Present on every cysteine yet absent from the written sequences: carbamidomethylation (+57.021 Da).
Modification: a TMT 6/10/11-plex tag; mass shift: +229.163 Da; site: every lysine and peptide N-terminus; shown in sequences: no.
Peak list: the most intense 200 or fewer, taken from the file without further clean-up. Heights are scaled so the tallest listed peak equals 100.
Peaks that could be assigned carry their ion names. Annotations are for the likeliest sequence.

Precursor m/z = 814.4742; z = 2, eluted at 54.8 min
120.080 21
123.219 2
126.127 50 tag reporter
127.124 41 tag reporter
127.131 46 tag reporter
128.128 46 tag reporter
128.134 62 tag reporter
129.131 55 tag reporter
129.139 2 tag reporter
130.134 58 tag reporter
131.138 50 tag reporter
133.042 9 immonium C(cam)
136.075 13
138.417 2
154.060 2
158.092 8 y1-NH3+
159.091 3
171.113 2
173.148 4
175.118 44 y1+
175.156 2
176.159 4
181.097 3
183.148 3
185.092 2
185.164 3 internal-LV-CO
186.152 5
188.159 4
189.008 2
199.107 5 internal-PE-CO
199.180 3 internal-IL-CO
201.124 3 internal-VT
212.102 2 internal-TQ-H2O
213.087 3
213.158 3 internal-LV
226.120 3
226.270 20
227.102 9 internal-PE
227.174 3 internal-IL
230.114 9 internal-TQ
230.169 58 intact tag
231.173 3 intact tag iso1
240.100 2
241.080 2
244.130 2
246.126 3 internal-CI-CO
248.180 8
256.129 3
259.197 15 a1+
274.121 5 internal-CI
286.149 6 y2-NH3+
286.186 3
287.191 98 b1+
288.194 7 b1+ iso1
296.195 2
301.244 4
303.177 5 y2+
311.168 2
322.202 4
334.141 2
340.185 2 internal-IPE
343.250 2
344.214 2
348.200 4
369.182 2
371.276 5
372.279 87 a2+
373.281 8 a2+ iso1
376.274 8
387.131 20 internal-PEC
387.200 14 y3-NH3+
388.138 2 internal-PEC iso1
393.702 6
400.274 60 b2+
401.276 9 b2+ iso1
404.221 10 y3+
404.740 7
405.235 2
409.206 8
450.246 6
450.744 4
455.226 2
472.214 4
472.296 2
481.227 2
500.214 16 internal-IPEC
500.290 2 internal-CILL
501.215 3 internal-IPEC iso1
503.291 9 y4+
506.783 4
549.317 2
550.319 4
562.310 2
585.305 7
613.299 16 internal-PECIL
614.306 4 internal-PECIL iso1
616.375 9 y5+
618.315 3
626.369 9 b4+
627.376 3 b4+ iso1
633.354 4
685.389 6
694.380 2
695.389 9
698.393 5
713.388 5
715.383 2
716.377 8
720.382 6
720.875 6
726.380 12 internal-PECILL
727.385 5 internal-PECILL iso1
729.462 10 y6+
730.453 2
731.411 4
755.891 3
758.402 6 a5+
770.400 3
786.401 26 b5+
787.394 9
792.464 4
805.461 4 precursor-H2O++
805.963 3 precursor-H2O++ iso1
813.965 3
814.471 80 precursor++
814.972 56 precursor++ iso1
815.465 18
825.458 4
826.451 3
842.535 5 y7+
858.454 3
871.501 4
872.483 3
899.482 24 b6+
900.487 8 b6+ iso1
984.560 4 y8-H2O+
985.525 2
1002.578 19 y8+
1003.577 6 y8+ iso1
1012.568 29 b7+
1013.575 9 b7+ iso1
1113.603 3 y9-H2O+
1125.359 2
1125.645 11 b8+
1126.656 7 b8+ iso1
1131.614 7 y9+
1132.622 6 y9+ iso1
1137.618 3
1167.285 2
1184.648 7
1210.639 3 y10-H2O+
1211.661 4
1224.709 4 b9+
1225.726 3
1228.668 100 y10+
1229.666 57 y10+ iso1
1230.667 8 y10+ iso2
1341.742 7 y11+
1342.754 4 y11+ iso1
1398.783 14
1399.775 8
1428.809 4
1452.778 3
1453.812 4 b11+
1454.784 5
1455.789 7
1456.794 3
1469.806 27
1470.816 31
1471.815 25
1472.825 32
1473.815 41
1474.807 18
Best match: GIPECILLVTQR
Certainty: 99%
Elemental formula: C69[13C]4H127N18[15N]O20S
Precursor error: +0.5 ppm
Explained intensity: 72%
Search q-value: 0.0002
Precursor neutral mass: 1626.934 Da
Order not shown by the fragments: none

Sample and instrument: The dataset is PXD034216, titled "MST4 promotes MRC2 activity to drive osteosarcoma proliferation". The specimen is from Homo sapiens. Sample details: strain: SaOS-2; material: osteosarcoma cells; tmt mix: MST4 overexpression and empty vector control, three replicates each. The peptides come from proteins digested with trypsin. Recorded with HCD fragmentation (instrument: Orbitrap Fusion).